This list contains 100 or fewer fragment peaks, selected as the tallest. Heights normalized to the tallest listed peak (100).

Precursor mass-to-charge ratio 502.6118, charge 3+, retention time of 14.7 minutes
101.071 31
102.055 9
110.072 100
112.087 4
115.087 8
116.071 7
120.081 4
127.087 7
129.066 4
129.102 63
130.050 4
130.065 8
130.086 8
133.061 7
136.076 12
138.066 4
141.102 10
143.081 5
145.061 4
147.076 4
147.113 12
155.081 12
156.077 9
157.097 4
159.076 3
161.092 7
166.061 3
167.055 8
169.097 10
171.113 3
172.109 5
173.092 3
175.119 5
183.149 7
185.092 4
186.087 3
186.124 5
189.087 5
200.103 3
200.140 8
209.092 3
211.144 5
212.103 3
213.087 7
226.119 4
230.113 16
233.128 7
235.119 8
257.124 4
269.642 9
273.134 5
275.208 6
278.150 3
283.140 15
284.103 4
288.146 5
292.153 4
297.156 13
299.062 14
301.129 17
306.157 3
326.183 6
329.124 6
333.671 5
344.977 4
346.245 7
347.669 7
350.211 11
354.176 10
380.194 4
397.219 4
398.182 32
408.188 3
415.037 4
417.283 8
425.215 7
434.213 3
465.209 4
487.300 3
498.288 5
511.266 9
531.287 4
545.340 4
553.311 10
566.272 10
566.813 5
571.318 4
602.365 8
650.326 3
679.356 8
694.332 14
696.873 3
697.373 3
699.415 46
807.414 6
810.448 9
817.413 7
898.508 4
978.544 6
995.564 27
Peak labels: 147.113: y(1) | 275.208: y(2) | 346.245: y(3) | 417.283: y(4) | 545.340: y(5) | 602.365: y(6) | 699.415: y(7) | 350.211: y(7)(2+) | 898.508: y(9) | 995.564: y(10) | 498.288: y(10)(2+) | 566.813: y(11)(2+) | 696.873: y(13)(2+) | 211.144: b(2) | 511.266: b(4) | 679.356: b(6) | 807.414: b(7) | 129.102: y(1)-H2O | 130.086: y(1)-NH3 | 810.448: y(8)-NH3 | 978.544: y(10)-NH3 | 183.149: a(2) | 257.124: GQA internal | 283.140: QPG internal | 297.156: PAQ internal | 306.157: HPA internal | 354.176: AQPG internal | 398.182: PYH internal | 425.215: PGQAA internal | 434.213: HPAQ internal | 553.311: PGQAAK internal | 566.272: PYHPA internal | 694.332: PYHPAQ internal | 101.071: imm(Q) | 110.072: imm(H) | 136.076: imm(Y) | 697.373: y(13)(2+) isotope
Top hit: LPYHPAQPGQAAKK
Assignment confidence: 99%
Modifications: none; Elemental formula: C69H108N20O18; Precursor error: -1.0 ppm; Source protein: Chondroitin sulfate synthase 2 (CHPF, Q8IZ52); Residues whose order the peaks leave open: none

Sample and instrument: The sample was obtained from Homo sapiens. Sample conditions: strain: EBV-transformed B-lymphoblastoid cell line; material: cells; medium: RPMI with 10% fetal calf serum; extract: HLA-DQ bound peptides, anti-DQ affinity purification and acid elution; method: nano-LC C18, Q Exactive data-dependent acquisition, positive mode. Fragmentation | HCD.